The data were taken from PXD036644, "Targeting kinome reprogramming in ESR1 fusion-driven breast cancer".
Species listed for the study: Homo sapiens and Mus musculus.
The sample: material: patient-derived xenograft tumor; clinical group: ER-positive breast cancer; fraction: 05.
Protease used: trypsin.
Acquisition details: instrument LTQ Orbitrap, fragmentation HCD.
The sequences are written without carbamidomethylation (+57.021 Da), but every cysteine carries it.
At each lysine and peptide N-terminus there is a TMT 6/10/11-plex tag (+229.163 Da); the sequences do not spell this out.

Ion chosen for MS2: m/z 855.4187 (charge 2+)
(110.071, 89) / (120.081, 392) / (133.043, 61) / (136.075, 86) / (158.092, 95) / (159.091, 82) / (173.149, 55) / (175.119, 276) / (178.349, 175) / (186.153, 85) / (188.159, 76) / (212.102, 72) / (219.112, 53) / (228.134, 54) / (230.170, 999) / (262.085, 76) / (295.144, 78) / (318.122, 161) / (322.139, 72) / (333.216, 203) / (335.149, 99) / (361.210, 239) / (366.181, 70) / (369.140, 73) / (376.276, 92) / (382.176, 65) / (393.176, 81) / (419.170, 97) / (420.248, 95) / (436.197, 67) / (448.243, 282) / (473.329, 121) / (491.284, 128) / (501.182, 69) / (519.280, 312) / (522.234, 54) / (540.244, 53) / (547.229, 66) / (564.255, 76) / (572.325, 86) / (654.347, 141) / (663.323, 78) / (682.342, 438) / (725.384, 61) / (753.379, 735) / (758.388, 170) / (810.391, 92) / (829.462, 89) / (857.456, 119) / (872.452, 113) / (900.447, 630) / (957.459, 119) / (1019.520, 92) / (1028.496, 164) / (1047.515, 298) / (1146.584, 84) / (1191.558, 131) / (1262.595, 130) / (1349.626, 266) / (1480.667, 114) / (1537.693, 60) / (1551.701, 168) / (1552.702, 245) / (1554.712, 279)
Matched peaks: y(1) +R (175.12) | y(2) +C (335.15) | y(3) +T (436.20) | y(4) +Q (564.26) | y(5) +V (663.32) | y(6) +F (810.39) | y(7) +F (957.46) | y(8) +A (1028.50) | y(9) +Y (1191.56) | y(10) +A (1262.60) | y(11) +S (1349.63) | b(1) +M (361.21) | b(2) +S (448.24) | b(3) +A (519.28) | b(4) +Y (682.34) | b(5) +A (753.38) | b(6) +F (900.45) | b(7) +F (1047.52) | b(8) +V (1146.58) | y(1)-NH3 (158.09) | y(2)-NH3 (318.12) | y(3)-NH3 (419.17) | y(4)-NH3 (547.23) | a(1) (333.22) | a(2) (420.25) | a(3) (491.28) | a(4) (654.35) | a(5) (725.38) | a(6) (872.45) | a(7) (1019.52) | internal AF (219.11) | internal VQ (228.13) | internal TC (262.09) | internal FF (295.14) | internal SAY (322.14) | internal AFF (366.18) | internal YAF (382.18) | internal SAYA (393.18) | immonium F (120.08) | immonium C(cam) (133.04) | immonium Y (136.08) | cleaved tag (230.17)
Proposed sequence: MSAYAFFVQTCR, 99%
Mods: only the fixed ones
Calculated monoisotopic mass: 1708.8268 Da
Precursor error: -2.3 ppm
Explained intensity: 76%
Bonds covered: 11 of 11
Residues whose order the peaks leave open: none